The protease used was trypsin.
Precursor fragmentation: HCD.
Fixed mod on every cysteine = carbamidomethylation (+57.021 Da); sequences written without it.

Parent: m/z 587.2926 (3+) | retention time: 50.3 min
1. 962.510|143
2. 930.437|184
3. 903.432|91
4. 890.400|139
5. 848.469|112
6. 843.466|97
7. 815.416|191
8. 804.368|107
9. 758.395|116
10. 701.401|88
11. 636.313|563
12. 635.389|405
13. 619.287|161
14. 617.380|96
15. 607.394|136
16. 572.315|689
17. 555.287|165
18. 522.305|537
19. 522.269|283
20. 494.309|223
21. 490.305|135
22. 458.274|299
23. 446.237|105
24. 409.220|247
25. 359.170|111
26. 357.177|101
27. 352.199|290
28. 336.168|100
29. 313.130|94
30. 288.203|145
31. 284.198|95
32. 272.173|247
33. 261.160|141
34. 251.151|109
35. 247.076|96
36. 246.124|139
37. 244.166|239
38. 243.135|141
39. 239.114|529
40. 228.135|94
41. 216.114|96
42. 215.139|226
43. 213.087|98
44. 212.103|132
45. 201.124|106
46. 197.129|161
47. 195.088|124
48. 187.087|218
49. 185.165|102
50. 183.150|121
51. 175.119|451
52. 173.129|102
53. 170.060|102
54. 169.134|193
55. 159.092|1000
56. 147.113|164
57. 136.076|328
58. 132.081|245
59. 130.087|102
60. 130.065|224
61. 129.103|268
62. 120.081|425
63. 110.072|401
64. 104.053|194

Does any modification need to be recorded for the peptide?
Yes: oxidation on M13.

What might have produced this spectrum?
THLGLIMDGWNSM(ox)IR
ID confidence: confident

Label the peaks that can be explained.
175.12 → y1
288.20 → y2
522.27 → y4
636.31 → y5
239.11 → b2
352.20 → b3
409.22 → b4
522.31 → b5
635.39 → b6
458.27 → y4-CH4SO
572.32 → y5-CH4SO
619.29 → y5-NH3
758.40 → y6-CH4SO
815.42 → y7-CH4SO
617.38 → b6-H2O
494.31 → a5
607.39 → a6
284.20 → int. LGL
104.05 → immonium M
110.07 → immonium H
159.09 → immonium W

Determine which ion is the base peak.
The ion at m/z 159.092 is immonium W, corresponding to the immonium ion of tryptophan.

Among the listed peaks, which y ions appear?
y1, y2, y4 and y5.

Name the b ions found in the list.
b2, b3, b4, b5 and b6.

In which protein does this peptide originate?
Phosphatidylinositol-3-phosphatase SAC1 (SACM1L, Q9NTJ5, Homo sapiens), residues 466 to 480.